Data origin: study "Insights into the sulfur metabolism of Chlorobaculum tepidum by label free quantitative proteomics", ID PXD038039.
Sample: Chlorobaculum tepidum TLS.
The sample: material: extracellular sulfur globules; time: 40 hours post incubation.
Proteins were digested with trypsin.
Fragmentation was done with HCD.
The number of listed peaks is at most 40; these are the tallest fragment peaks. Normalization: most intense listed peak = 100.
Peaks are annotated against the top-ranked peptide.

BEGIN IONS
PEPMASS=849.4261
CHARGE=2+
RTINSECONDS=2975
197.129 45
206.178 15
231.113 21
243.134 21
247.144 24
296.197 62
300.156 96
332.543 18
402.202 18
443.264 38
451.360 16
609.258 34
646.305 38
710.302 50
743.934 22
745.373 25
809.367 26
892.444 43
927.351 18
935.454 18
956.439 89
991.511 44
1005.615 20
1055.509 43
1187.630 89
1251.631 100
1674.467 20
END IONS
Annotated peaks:
609.258,y5
710.302,y6 +T
809.367,y7 +V
956.439,y8 +F
1055.509,y9 +V
1251.631,y11 +PV
300.156,b3 +GLE
646.305,y6-CH4SO
745.373,y7-CH4SO
892.444,y8-CH4SO
991.511,y9-CH4SO
1187.630,y11-CH4SO
197.129,internal PV
243.134,internal LE
247.144,internal VF
296.197,internal PVV
443.264,internal FPVV
Peptide call: GLEFPVVFVTGM(+15.99)EEK
Probability: 99%
Modifications: oxidation on M12
Molecular formula: C78H120N16O24S
Calculated mass: 1696.8382 Da
Explained intensity: 82%
Cleavages seen: 7 of 14
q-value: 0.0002
Order taken from the database: G1-E3, P5-V6, G11-K15